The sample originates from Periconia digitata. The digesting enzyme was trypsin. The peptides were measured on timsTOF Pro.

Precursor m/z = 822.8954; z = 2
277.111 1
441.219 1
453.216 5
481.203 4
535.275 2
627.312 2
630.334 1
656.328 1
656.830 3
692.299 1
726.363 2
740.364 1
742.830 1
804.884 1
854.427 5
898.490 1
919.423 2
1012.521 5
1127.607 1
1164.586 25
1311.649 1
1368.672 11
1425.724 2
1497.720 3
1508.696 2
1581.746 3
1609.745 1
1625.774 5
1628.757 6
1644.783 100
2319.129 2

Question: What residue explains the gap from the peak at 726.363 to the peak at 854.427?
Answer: The gap amounts to 128.064; the matching residue is glutamine (Q) at residue mass 128.059.

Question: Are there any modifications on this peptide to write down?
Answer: No, nothing to report.

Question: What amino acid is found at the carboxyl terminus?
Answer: It is arginine (R).

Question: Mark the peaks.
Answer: 441.219 -> y3+, 481.203 -> b4+, 656.328 -> y10++, 692.299 -> b6+, 726.363 -> y5+, 740.364 -> y12-H2O++, 854.427 -> y6+, 919.423 -> b8+, 1164.586 -> y9+, 1311.649 -> y10+, 1368.672 -> y11+, 1497.720 -> y12+, 1644.783 -> precursor+

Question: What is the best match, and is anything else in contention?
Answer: FEGFPNVQVWHER (confident, 99%)